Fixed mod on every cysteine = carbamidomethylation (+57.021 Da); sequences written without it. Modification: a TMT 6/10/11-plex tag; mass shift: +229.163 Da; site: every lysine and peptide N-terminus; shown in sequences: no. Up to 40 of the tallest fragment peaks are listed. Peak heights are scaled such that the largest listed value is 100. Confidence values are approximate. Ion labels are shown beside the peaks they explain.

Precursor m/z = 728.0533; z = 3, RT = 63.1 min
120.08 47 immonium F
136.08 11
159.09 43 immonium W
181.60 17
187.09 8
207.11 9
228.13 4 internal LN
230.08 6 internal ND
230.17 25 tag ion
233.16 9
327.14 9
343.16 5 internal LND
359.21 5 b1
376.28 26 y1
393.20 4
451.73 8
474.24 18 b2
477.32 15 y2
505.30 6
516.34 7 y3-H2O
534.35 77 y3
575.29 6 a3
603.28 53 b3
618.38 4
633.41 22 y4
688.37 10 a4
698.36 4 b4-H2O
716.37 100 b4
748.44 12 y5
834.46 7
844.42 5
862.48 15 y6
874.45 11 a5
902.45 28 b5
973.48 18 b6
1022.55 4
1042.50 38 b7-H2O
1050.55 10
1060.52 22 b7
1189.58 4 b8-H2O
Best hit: EDELWASFLNDVGTK
Match confidence: firm, 99%
Modified residues: only the fixed ones | Calculated monoisotopic mass: 2181.1359 Da | Precursor mass error: +1.0 ppm | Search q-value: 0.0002 | Source protein: Craniofacial development protein 1 (Cfdp1, Q75UQ2) | Species: Rattus norvegicus

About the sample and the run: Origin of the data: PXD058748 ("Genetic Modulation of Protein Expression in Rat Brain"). The biological material was derived from Rattus norvegicus. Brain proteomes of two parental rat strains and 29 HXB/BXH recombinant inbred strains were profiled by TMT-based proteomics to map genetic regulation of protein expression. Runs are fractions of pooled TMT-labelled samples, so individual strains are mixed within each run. Conditions of this sample: material: whole brain. Digestion enzyme: trypsin. The instrument was Orbitrap Fusion, and the fragmentation method was HCD.